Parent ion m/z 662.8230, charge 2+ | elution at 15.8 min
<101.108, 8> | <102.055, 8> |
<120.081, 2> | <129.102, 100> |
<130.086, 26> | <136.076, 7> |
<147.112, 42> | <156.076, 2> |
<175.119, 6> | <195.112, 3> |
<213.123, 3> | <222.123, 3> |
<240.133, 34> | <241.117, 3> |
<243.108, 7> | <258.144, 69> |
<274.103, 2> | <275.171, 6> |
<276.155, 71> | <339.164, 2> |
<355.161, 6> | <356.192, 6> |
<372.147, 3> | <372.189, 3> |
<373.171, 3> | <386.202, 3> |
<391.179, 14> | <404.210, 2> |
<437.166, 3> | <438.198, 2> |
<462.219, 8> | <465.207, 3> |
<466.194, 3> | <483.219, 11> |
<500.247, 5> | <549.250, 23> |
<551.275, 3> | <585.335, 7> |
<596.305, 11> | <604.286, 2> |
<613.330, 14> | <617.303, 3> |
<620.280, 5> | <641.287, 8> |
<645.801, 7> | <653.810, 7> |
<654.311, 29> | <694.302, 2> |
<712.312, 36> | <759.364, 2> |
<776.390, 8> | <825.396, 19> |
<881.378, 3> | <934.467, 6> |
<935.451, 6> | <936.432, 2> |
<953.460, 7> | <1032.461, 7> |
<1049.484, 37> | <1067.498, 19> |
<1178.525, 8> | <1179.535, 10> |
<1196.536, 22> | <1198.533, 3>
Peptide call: KENQIYSADEK, 99%
PTMs: none
Chemical formula: C56H89N15O22
Calculated monoisotopic mass: 1323.6307 Da
Precursor mass error: +0.6 ppm
Backbone bonds with an ion: 10 of 10
Measured neutral mass: 1323.631 Da
Marked peaks:
- y1+, 147.112
- y2+, 276.155
- y3+, 391.179
- y4+, 462.219
- y5+, 549.250
- y6+, 712.312
- y7+, 825.396
- y8+, 953.460
- y9+, 1067.498
- y10+, 1196.536
- b2+, 258.144
- b3+, 372.189
- b4+, 500.247
- b5+, 613.330
- b6+, 776.390
- b8+, 934.467
- b9+, 1049.484
- b10+, 1178.525
- y1-H2O+, 129.102
- y1-NH3+, 130.086
- y3-H2O+, 373.171
- y6-H2O+, 694.302
- y8-H2O+, 935.451
- y8-NH3+, 936.432
- b2-H2O+, 240.133
- b2-NH3+, 241.117
- b3-NH3+, 355.161
- b4-NH3+, 483.219
- b5-NH3+, 596.305
- b6-NH3+, 759.364
- b9-NH3+, 1032.461
- a1+, 101.108
- a5+, 585.335
- parent-H2O++, 653.810
- parent-NH3++, 654.311
- internal-NQ, 243.108
- internal-SAD, 274.103
- internal-NQI, 356.192
- internal-YSAD, 437.166
- immonium E, 102.055
- immonium Y, 136.076
- b10+ 13C, 1179.535

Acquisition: The sample is from Homo sapiens. Experimental condition: strain: K562; treatment: none (nuclear proteome); extract: nuclear extract, FASP digest; method: label-free, SAX fractionation; fraction: SAX pH 8. The proteins underwent trypsin digestion. Precursor fragmentation: HCD.